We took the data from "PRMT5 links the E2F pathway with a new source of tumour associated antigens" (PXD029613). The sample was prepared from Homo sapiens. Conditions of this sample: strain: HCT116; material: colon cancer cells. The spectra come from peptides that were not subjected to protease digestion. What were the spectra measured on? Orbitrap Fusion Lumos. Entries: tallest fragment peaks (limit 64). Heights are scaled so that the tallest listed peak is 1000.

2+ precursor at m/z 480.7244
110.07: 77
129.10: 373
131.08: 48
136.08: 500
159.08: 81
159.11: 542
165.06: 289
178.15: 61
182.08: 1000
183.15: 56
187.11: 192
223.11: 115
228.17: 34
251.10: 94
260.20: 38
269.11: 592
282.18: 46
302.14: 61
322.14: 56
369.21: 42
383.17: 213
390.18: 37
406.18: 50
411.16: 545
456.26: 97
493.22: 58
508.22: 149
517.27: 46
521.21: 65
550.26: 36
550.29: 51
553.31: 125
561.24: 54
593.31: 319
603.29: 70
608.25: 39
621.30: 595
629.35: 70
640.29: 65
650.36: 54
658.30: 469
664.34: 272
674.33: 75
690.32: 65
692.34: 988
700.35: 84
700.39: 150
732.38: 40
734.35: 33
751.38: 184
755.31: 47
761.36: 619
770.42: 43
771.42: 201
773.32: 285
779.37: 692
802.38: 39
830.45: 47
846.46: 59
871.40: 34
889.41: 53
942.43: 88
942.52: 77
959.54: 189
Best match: ASDHPIASY, almost certain
PTMs: none
Formula: C42H61N11O15
Fragment matches:
ion	m/z
H immonium	110.07
a_2	131.08
Y immonium	136.08
b_2	159.08
y_1	182.08
y_2-H2O	251.10
y_2	269.11
internal-PIA	282.18
y_3-H2O	322.14
internal-PIAS	369.21
a_4	383.17
b_4	411.16
b_5	508.22
y_5	550.29
a_6	593.31
b_6-H2O	603.29
b_6	621.30
a_7	664.34
b_7-H2O	674.33
b_7	692.34
a_8	751.38
b_8-H2O	761.36
b_8	779.37
y_7	802.38
y_8-H2O	871.40
y_8	889.41